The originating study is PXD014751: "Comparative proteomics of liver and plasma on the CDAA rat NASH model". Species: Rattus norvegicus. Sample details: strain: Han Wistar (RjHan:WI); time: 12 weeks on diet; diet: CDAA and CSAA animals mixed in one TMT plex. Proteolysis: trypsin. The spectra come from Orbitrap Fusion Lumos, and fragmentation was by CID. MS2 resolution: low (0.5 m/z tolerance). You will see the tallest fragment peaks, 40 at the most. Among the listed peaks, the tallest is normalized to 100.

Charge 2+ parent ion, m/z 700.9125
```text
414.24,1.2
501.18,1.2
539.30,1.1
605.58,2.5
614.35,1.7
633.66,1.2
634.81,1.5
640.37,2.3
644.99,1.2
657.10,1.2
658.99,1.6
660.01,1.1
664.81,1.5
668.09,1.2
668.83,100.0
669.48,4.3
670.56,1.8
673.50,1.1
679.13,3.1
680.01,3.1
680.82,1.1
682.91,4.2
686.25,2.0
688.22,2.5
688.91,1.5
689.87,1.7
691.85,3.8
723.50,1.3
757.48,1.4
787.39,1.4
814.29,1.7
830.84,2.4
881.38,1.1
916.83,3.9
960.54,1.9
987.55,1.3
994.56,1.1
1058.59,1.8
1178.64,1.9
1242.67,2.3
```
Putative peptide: (+229.16)-LASLM(+15.99)TYK(+229.16)
Confidence in the match: fairly confident
Mods: a TMT 6/10/11-plex tag on the N-terminus, oxidation on M5 and a TMT 6/10/11-plex tag on K8
Molecular formula: C58[13C]8H111N11[15N]2O17S
Calculated mass: 1399.8151 Da
Error: -3.3 ppm
Explained intensity: 4%
Organism: Rattus norvegicus
Cleavage: one end was not made by the enzyme
Stretches of unproven order: L1-M5, T6-K8
Labelled peaks:
640.37 → y3+
691.85 → precursor-H2O++